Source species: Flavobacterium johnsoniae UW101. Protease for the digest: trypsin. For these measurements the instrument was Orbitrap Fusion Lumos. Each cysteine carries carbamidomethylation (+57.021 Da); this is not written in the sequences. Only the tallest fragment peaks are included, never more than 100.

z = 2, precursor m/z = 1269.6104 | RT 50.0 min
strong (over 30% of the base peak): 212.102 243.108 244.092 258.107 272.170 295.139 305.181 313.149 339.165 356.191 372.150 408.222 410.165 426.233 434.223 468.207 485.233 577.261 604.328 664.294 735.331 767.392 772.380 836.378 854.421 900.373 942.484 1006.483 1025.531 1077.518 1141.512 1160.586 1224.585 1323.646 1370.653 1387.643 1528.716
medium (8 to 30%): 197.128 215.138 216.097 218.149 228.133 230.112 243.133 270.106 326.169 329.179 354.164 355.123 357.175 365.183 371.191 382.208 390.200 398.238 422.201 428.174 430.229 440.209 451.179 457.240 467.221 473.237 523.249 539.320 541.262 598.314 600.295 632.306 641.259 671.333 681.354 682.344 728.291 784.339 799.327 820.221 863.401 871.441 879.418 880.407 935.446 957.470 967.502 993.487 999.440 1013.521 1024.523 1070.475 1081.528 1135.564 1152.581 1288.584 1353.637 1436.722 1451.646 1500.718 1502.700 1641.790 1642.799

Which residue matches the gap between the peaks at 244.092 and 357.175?
The difference is 113.083, which corresponds to leucine or isoleucine (L/I), residue mass 113.084.

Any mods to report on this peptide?
Yes (dioxidation on W13).

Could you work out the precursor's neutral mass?
2537.206 Da, from (m/z − 1.00728) × 2.

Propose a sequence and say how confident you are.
{"GGEIDPNTLISAW[Dioxidation]QGISYGIESAK": "90%"}

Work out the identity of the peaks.
216.097 a3 | 218.149 y2 | 244.092 b3 | 295.139 int. PNT-H2O | 305.181 y3 | 313.149 int. PNT | 326.169 int. IDP | 329.179 a4 | 339.165 b4-H2O | 357.175 b4 | 426.233 int. PNTL | 428.174 int. DPNT | 434.223 y4 | 440.209 int. IDPN | 539.320 int. PNTLI | 604.328 y6 | 767.392 y7 | 784.339 b8 | 854.421 y8 | 879.418 b9-H2O | 880.407 b9-NH3 | 967.502 y9 | 993.487 b10-NH3 | 1024.523 y10 | 1025.531 y10 isotope | 1135.564 y11-NH3 | 1152.581 y11 | 1353.637 y12-NH3 | 1370.653 y12 | 1528.716 y14 | 1641.790 y15 | 1642.799 y15 isotope

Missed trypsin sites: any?
No, none.